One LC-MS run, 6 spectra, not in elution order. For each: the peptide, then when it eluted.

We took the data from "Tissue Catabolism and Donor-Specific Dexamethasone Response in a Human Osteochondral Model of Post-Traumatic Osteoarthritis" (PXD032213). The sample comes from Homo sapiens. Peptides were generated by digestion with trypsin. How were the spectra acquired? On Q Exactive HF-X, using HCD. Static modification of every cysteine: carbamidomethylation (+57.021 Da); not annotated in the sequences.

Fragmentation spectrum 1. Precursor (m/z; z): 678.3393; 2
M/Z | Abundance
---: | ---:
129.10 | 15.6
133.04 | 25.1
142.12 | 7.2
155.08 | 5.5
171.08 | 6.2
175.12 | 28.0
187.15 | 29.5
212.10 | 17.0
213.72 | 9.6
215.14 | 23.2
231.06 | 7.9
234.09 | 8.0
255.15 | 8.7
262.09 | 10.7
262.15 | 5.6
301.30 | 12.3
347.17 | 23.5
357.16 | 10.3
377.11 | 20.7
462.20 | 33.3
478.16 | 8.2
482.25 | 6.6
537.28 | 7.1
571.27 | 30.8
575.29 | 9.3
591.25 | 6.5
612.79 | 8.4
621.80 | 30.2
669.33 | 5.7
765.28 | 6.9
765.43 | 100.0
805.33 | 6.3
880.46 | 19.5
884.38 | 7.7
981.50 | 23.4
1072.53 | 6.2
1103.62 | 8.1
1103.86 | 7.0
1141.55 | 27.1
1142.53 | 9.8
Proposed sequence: ITCTDPTTYKR
Confidence: high
Not ruled out: -
What each peak is: 133.04: imm. C(cam) | 175.12: y1 | 187.15: a2 | 215.14: b2 | 234.09: int TC-CO | 262.09: int TC | 357.16: b3-H2O | 377.11: int CTD | 478.16: int TCTD | 482.25: y8-H2O++ | 571.27: y9++ | 591.25: b5 | 612.79: y10-H2O++ | 621.80: y10++ | 669.33: parent-H2O++ | 765.43: y6 | 880.46: y7 | 981.50: y8 | 1141.55: y9
Recorded at 14.2 min

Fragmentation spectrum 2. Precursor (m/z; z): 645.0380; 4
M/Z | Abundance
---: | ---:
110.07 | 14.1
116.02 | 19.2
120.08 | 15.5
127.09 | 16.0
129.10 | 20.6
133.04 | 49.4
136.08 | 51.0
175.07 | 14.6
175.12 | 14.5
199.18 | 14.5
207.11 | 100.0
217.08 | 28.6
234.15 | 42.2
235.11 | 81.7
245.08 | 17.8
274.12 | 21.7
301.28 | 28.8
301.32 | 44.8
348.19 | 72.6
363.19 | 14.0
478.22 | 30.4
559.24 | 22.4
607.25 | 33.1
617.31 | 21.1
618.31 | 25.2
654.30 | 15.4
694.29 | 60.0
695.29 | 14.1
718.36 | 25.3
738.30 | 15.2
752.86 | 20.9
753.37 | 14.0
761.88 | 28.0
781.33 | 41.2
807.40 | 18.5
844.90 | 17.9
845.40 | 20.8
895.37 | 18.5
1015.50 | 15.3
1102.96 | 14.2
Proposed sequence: SFILPHRPDNEESCNSSEDESK
Confidence: high
Not ruled out: -
What each peak is: 110.07: imm. H | 120.08: imm. F | 129.10: y1-H2O | 133.04: imm. C(cam) | 175.07: int SS | 207.11: a2 | 217.08: int ES | 234.15: y2 | 235.11: b2 | 245.08: int ED | 348.19: b3 | 363.19: y3 | 478.22: y4 | 607.25: y5 | 694.29: y6 | 718.36: b12++ | 752.86: b13-H2O++ | 761.88: b13++ | 781.33: y7 | 895.37: y8
Recorded at 20.0 min

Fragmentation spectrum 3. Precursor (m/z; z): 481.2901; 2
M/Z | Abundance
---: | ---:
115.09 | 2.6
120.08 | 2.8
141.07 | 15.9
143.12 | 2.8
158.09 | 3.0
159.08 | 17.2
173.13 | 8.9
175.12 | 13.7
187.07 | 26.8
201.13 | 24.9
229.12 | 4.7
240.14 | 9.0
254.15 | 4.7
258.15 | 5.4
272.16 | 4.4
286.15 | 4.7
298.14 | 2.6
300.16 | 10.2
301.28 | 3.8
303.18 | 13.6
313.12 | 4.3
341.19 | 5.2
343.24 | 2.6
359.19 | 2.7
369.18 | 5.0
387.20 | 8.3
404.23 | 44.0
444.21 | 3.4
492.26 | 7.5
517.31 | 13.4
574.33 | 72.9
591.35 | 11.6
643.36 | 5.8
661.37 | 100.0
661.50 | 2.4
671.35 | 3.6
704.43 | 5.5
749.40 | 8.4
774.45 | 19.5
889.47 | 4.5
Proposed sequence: GTVITTITR
Confidence: high
Not ruled out: -
What each peak is: 141.07: b2-H2O | 158.09: y1-NH3 | 159.08: b2 | 175.12: y1 | 240.14: b3-H2O | 258.15: b3 | 591.35: y5 | 704.43: y6
Recorded at 21.0 min

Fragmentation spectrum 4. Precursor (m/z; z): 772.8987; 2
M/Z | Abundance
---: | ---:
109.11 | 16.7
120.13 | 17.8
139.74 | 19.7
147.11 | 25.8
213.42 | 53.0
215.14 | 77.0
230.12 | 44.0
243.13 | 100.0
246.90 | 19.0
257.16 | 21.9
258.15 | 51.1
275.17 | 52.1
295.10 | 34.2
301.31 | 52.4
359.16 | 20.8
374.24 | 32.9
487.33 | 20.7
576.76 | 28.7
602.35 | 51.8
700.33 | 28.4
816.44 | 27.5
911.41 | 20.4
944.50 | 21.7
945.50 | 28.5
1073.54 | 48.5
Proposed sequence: LETQEQDVDLVQK
Confidence: high
Not ruled out: -
What each peak is: 147.11: y1 | 215.14: a2 | 230.12: int TQ | 243.13: b2 | 257.16: y2-H2O | 258.15: y2-NH3 | 275.17: y2 | 359.16: int ETQ | 374.24: y3 | 602.35: y5 | 816.44: y7 | 944.50: y8 | 1073.54: y9
Recorded at 22.9 min

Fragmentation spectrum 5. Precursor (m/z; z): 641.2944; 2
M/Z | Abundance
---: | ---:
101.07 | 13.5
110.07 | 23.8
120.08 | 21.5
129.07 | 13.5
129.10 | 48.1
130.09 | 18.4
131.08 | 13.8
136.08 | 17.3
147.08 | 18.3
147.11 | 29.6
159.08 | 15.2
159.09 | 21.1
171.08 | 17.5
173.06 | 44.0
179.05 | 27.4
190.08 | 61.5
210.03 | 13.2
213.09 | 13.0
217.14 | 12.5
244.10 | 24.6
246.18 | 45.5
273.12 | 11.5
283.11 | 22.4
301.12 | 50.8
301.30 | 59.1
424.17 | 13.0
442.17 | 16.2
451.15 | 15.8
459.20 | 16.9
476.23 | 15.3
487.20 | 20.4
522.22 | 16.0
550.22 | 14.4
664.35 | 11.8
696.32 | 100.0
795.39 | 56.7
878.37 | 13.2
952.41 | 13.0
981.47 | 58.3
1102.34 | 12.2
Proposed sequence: GN(+0.98)QWVGYDDVK
Confidence: high
Not ruled out: -
What each peak is: 101.07: imm. Q | 129.10: y1-H2O | 130.09: y1-NH3 | 136.08: imm. Y | 147.11: y1 | 159.09: imm. W | 173.06: b2 | 244.10: int N(+0.98)Q | 246.18: y2 | 273.12: a3 | 283.11: b3-H2O | 301.12: b3 | 451.15: int GYDD | 459.20: a4 | 487.20: b4 | 696.32: y6 | 795.39: y7 | 981.47: y8
Recorded at 27.8 min

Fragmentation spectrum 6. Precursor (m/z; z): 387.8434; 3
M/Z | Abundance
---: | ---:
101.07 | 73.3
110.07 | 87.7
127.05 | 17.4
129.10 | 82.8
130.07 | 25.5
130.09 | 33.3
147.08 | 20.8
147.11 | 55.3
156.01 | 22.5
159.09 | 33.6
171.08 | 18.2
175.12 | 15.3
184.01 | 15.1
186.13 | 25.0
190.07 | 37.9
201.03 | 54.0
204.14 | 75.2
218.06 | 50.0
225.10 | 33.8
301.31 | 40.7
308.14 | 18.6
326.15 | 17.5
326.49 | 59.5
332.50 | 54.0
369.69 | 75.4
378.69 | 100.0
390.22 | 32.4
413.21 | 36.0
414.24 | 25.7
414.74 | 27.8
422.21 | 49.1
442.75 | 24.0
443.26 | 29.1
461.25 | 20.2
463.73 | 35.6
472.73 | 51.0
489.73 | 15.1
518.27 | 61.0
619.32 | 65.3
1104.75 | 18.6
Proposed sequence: GCTSHTGAWGK
Confidence: high
Not ruled out: -
What each peak is: 110.07: imm. H | 129.10: y1-H2O | 130.09: y1-NH3 | 147.11: y1 | 159.09: imm. W | 186.13: y2-H2O | 190.07: a2 | 204.14: y2 | 218.06: b2 | 225.10: int SH | 308.14: int TSH-H2O | 326.15: int TSH | 369.69: y7-H2O++ | 378.69: y7++ | 390.22: y3 | 413.21: y8-H2O++ | 422.21: y8++ | 461.25: y4 | 463.73: y9-H2O++ | 472.73: y9++ | 518.27: y5 | 619.32: y6
Recorded at 10.7 min